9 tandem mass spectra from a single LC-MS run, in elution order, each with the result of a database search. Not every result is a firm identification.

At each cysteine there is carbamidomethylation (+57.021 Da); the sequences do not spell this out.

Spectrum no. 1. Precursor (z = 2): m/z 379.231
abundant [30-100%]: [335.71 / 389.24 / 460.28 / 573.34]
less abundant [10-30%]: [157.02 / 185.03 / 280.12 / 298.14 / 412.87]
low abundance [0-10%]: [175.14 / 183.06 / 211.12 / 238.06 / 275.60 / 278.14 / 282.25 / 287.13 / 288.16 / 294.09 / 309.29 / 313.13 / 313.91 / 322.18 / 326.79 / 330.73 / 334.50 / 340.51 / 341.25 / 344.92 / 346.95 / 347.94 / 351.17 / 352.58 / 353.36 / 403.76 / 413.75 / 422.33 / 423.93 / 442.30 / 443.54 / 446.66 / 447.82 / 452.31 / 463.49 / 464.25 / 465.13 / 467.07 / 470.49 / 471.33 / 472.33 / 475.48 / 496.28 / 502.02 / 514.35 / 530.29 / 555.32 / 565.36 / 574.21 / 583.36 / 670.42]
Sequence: SPIATIR
Estimated confidence: 0.90
Matched intensity: 73%
Backbone bonds with an ion: 6 of 6
Observed mass: 756.447 Da
Order taken from the database: none
Fragment ions:
175.14	y1
288.16	y2
389.24	y3
460.28	y4
573.34	y5
287.13	y5^2
335.71	y6^2
185.03	b2
298.14	b3
280.12	b3-18
351.17	b4-18
341.25	a4
157.02	a2 or y1-18
574.21	y5 iso1

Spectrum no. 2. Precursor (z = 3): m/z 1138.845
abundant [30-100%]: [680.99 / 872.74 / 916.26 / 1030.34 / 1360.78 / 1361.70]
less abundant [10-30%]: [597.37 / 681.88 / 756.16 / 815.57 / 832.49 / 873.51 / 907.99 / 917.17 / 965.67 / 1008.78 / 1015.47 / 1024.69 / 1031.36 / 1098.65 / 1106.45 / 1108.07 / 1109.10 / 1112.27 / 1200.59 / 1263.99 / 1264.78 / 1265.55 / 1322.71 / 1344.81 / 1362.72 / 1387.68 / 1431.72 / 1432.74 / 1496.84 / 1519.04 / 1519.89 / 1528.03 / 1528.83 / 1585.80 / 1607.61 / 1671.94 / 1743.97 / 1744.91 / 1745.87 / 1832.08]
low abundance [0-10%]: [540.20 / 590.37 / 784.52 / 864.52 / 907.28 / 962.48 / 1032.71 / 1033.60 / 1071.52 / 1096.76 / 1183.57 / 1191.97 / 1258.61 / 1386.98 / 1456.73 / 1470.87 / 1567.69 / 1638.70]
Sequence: (pyro)-QSEPNSM(ox)DKNAGQVVSPQSAPACAENKNDVSR
Estimated confidence: 0.90
Matched intensity: 52%
Backbone bonds with an ion: 11 of 31
Observed mass: 3413.513 Da
Order taken from the database: Q1-G12, Q13-V14, P17-S19, P21-A22, A24-E25, N26-K27, N28-D29, V30-R32
Fragment ions:
590.37	y5
832.49	y7
1032.71	y9
1360.78	y12
680.99	y12^2
1431.72	y13
1743.97	y16
872.74	y16^2
916.26	y17^2
965.67	y18^2
1258.61	b12
1671.94	b16
1112.27	b22^2
1528.03	b29^2
815.57	y7-17
1015.47	y19^2 or y9-17
1519.04	b29-18^2 or y14
1361.70	y12 iso1
1432.74	y13 iso1
1744.91	y16 iso1

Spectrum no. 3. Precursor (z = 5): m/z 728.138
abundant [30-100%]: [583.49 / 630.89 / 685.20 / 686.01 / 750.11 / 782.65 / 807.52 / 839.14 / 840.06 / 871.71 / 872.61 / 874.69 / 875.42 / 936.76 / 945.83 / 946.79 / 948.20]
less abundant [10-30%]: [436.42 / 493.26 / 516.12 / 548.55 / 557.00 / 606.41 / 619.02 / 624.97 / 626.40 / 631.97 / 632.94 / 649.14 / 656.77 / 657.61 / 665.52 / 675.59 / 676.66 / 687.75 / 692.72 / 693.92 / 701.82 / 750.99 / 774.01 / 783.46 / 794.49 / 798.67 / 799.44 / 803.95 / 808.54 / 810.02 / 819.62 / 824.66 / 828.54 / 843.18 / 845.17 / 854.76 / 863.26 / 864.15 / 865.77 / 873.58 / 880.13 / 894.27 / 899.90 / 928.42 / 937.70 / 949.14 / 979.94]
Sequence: KLEDAEKEEEQSM(ox)LAM(ox)EDEGTVQLPLEGHYR
Estimated confidence: 0.99
Matched intensity: 32%
Backbone bonds with an ion: 7 of 30
Observed mass: 3635.654 Da
Order taken from the database: K1-Q11, S12-M13, E19-R31
Fragment ions:
750.11	y13^2
807.52	y14^2
945.83	y16^2
630.89	y16^3
665.52	b11^2
782.65	b13^2
839.14	b14^2
874.69	b15^2
583.49	b15^3
948.20	b16^2
871.71	y15^2 or y7

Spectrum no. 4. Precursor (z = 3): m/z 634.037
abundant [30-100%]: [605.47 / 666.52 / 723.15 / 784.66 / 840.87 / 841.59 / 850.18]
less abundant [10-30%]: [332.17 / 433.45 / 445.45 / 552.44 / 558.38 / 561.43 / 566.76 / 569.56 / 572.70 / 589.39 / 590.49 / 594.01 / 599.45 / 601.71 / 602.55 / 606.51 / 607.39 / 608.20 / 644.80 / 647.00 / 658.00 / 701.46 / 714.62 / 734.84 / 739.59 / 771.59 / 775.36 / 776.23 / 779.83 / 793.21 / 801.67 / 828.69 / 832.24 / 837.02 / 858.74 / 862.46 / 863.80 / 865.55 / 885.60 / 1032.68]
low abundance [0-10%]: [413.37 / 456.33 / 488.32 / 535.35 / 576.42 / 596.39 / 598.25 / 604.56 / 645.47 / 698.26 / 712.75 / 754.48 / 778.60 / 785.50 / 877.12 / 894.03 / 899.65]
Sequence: unidentified
Observed mass: 1899.089 Da

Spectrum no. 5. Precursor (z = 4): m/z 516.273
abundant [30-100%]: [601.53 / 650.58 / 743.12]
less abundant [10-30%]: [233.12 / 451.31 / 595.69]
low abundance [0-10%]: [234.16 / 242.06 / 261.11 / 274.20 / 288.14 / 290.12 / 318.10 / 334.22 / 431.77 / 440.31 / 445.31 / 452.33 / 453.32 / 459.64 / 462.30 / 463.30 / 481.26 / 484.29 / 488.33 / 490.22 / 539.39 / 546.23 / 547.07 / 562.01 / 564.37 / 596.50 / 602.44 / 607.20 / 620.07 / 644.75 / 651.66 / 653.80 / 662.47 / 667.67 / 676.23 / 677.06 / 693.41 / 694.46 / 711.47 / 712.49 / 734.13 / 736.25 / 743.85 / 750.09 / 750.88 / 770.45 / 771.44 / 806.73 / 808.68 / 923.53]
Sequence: LFWMPAKHQPDFIYLR
Estimated confidence: 0.95
Matched intensity: 74%
Backbone bonds with an ion: 7 of 15
Observed mass: 2061.063 Da
Order taken from the database: W3-M4, P5-Q9, P10-D11, Y14-R16
Fragment ions:
451.31	y3
564.37	y4
711.47	y5
462.30	y7^2
743.12	y12^2
601.53	y14^3
650.58	y15^3
261.11	b2
750.09	b12^2
233.12	a2
595.69	y14-18^3 or y14-17^3
452.33	y3 iso1
712.49	y5 iso1

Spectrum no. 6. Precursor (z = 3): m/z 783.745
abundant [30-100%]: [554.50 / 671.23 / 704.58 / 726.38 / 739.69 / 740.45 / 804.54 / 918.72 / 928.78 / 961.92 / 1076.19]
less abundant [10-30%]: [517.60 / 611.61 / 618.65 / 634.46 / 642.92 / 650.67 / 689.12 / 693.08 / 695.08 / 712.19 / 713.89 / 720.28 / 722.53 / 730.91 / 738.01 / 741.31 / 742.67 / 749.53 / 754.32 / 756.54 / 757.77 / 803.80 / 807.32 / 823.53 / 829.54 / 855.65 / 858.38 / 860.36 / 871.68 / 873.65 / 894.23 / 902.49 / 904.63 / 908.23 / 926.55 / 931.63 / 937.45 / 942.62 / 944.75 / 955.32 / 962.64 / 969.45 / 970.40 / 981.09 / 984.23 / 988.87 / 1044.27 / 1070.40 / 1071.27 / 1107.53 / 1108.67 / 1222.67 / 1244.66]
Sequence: no peptide assigned
Observed mass: 2348.213 Da

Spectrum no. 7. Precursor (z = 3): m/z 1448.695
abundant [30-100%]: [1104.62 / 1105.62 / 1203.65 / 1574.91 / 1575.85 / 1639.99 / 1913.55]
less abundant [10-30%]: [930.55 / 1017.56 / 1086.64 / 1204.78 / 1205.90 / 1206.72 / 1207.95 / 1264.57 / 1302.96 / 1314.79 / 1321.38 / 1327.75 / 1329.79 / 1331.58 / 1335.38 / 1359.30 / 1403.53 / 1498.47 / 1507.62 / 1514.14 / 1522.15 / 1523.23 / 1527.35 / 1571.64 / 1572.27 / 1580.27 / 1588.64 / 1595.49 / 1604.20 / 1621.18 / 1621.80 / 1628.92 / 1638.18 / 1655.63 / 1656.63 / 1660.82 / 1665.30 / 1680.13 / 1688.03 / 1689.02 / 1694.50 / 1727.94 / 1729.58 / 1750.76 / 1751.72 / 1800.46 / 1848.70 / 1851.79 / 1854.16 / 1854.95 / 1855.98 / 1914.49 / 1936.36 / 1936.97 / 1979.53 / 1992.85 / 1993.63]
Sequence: SCILNGTVLLDMHANTIEEIADM(ox)VLDQQVSSGQLNEDVR
Estimated confidence: 0.40
Alternatives: SCILNGTVLLDMHANTLEEIADM(ox)VLDQQVSSGQLNEDVR - 0.40; SCILNGTVLLDM(ox)HANTIEEIADMVLDQQVSSGQLNEDVR - 0.05
Observed mass: 4343.063 Da
Fragment ions (top candidate):
930.55	y8
1017.56	y9
1104.62	y10
1203.65	y11
1331.58	y12
1574.91	y14
1688.03	y15
1302.96	y23^2
1750.76	y31^2
1936.36	y35^2
1992.85	y36^2
1639.99	b15
1854.16	b17
1621.18	b29^2
1913.55	b35^2
1086.64	y10-18
1314.79	y12-17
1621.80	b15-18
1498.47	b27-18^2
1105.62	y10 iso1
1204.78	y11 iso1
1575.85	y14 iso1
1689.02	y15 iso1

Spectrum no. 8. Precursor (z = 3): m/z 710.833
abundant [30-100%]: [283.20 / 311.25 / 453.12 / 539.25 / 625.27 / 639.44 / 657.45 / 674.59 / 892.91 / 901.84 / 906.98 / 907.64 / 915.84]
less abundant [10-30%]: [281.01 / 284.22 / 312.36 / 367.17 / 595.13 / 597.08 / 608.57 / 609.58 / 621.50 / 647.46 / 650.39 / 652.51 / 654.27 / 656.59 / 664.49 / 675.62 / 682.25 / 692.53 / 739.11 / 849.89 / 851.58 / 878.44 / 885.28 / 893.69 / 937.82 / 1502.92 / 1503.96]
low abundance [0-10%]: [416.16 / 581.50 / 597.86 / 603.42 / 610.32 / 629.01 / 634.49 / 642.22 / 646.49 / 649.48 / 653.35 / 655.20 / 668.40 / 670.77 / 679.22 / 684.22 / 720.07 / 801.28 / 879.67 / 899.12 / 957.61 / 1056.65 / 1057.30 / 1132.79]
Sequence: unidentified
Observed mass: 2129.477 Da

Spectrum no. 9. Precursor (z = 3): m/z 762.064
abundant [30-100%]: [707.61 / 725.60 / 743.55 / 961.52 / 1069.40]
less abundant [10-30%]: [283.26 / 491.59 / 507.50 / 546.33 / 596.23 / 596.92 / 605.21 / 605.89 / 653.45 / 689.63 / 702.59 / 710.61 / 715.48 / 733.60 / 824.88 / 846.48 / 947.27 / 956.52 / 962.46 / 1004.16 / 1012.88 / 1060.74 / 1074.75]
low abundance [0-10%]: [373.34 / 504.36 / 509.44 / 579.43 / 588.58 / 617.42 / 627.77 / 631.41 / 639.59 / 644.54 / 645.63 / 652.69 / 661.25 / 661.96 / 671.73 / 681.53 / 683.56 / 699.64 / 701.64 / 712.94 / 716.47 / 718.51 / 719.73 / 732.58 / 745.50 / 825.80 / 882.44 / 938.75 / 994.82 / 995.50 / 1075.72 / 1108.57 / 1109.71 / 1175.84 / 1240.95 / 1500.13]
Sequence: no confident match
Observed mass: 2283.170 Da

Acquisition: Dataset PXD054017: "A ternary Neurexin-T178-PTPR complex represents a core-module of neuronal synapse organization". The study's record names Mus musculus and Rattus norvegicus. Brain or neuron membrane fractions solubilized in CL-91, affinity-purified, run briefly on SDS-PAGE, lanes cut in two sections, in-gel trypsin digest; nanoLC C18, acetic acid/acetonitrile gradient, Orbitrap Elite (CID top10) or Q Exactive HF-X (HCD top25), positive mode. The proteins underwent trypsin digestion. Method used for fragmentation: CID. The fragment scans are low resolution (about ±0.5 m/z).